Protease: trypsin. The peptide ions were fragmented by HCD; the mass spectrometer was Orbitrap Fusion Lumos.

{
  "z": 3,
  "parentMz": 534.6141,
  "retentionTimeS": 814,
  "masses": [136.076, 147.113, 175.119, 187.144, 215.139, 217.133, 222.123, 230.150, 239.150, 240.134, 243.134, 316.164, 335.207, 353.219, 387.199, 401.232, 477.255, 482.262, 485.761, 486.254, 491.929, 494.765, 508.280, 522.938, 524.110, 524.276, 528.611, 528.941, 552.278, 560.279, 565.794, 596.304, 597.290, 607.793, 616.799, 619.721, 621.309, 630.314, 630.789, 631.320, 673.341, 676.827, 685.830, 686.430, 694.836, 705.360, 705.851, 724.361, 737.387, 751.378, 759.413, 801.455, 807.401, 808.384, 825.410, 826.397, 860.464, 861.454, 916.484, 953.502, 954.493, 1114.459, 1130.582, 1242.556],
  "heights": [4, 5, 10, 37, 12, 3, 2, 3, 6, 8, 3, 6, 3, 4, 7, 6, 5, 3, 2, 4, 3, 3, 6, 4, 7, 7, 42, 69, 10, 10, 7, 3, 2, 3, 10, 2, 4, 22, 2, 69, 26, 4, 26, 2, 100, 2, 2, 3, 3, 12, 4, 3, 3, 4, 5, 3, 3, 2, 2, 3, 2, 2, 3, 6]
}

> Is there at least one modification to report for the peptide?
No modification to report.

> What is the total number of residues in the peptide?
It has 13 residues.

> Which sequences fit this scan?
QKLEDQTKPFPDR
Probability correct: 0.99

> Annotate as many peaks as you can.
- y1, 175.119
- internal-TK, 230.150
- b2-H2O, 239.150
- b2-NH3, 240.134
- internal-LE, 243.134
- y5^2+, 316.164
- b3-NH3, 353.219
- y3, 387.199
- b8-H2O^2+, 477.255
- b4-NH3, 482.262
- y8-H2O^2+, 485.761
- internal-KLED, 486.254
- y12^3+, 491.929
- y8^2+, 494.765
- precursor-H2O^3+, 528.611
- precursor-NH3^3+, 528.941
- y9^2+, 552.278
- b5-H2O, 596.304
- b5-NH3, 597.290
- y10-H2O^2+, 607.793
- y10^2+, 616.799
- y5, 631.320
- y11^2+, 673.341
- b12-H2O^2+, 705.360
- b12-NH3^2+, 705.851
- b6-H2O, 724.361
- y12^2+, 737.387
- y6, 759.413
- b7-H2O, 825.410
- b7-NH3, 826.397
- y7, 860.464
- b8-H2O, 953.502
- b8-NH3, 954.493
Further peaks fit a co-eluting peptide: TLEEDVDDRAPSKK, 3+, precursor 534.94. Ions: y1 147.113, b2 215.139, y6 686.430, y7 801.455, y8 916.484, y10 1130.582